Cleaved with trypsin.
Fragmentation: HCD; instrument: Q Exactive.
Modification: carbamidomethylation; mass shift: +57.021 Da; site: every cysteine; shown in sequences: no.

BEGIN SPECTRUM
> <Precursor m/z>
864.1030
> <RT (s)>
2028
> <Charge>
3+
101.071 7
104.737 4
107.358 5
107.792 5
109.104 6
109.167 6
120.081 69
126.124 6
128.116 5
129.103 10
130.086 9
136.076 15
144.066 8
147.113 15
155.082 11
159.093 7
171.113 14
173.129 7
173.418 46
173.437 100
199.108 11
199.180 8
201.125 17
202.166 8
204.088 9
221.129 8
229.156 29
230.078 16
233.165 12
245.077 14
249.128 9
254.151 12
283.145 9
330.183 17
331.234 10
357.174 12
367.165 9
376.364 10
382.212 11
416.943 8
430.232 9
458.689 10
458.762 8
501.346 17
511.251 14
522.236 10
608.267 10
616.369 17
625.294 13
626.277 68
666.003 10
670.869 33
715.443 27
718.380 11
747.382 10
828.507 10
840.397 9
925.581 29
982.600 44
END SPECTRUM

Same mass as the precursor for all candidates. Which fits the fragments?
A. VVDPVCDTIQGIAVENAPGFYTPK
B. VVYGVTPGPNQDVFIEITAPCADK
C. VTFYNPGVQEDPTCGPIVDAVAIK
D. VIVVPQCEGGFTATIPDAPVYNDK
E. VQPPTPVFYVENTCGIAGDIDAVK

It's C: VTFYNPGVQEDPTCGPIVDAVAIK. For the b and y ions, the match counts are 1 for A, 1 for B, 12 for C, 1 for D and 1 for E.

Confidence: firm, 99%
Fragment assignments: F immonium (120.081), int PGVQED (626.277), y10 (982.600), y13++ (670.869), y9 (925.581), y7 (715.443), y6 (616.369), b3-H2O (330.183), y5 (501.346), b2 (201.125), Y immonium (136.076), y1 (147.113), b4 (511.251), b5 (625.294), int PGV (254.151), int PGVQ (382.212), y8 (828.507), y3 (331.234), y1-H2O (129.103), int FYNP (522.236), b5-NH3 (608.267), y1-NH3 (130.086), Q immonium (101.071), a2 (173.129)